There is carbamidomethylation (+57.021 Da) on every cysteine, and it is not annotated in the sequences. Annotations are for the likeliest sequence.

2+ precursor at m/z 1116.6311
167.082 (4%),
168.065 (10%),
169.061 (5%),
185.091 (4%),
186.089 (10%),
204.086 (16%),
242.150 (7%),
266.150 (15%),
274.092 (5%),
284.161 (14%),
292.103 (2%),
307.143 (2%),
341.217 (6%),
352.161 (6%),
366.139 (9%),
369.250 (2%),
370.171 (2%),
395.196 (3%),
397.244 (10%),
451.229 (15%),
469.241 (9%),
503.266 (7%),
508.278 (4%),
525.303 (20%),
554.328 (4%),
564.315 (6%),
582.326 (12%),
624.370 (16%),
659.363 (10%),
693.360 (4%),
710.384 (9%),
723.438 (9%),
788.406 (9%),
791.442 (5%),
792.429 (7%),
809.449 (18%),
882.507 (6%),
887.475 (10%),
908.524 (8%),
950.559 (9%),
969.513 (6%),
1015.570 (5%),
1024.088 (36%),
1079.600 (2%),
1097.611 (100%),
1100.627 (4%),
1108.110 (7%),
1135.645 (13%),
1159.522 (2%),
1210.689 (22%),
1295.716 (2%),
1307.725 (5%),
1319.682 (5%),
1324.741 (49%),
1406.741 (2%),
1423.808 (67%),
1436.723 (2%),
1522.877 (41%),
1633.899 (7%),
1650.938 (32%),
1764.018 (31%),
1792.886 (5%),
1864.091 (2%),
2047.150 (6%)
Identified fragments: 307.143 = y2 +CK; 503.266 = y4 +PV; 659.363 = y5 +R; 788.406 = y6 +E; 887.475 = y7 +V; 1097.611 = y9 +PI; 1210.689 = y10 +L; 1324.741 = y11 +N; 1423.808 = y12 +V; 1522.877 = y13 +V; 1650.938 = y14 +Q; 1764.018 = y15 +L; 882.507 = y15(2+); 2047.150 = y18 +PSV; 1024.088 = y18(2+); 186.089 = b2 +GQ; 370.171 = b4 +PS; 469.241 = b5 +V; 582.326 = b6 +L; 710.384 = b7 +Q; 809.449 = b8 +V; 908.524 = b9 +V; 1135.645 = b11 +NL; 1079.600 = y9-H2O; 1307.725 = y11-NH3; 1633.899 = y14-NH3; 1015.570 = y18-NH3(2+); 169.061 = b2-NH3; 352.161 = b4-H2O; 451.229 = b5-H2O; 564.315 = b6-H2O; 693.360 = b7-NH3; 791.442 = b8-H2O; 792.429 = b8-NH3; 554.328 = a6; 1108.110 = precursor-NH3(2+); 167.082 = int(PS-H2O); 185.091 = int(PS); 242.150 = int(LQ); 266.150 = int(PSV-H2O); 284.161 = int(PSV); 341.217 = int(VLQ); 397.244 = int(PSVL); 525.303 = int(PSVLQ); 624.370 = int(PSVLQV)
Hits:
- GQPSVLQVVNLPIVERPVCK: very strong, 99%
PTMs: only the fixed ones
Calculated monoisotopic mass: 2231.2460 Da
Error: +0.7 ppm
Bond coverage: 14 of 19
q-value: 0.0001
Measured neutral mass: 2231.248 Da
Residues whose order the peaks leave open: G1-Q2, P3-S4, P12-I13, P17-V18, C19-K20

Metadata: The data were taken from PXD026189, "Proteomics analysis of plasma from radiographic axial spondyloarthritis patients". organism=Homo sapiens. Recorded for this sample: material: depleted plasma; treatment: adalimumab; clinical group: axial spondyloarthritis, non-responder. For digestion, trypsin was used. Spectra from Q Exactive HF.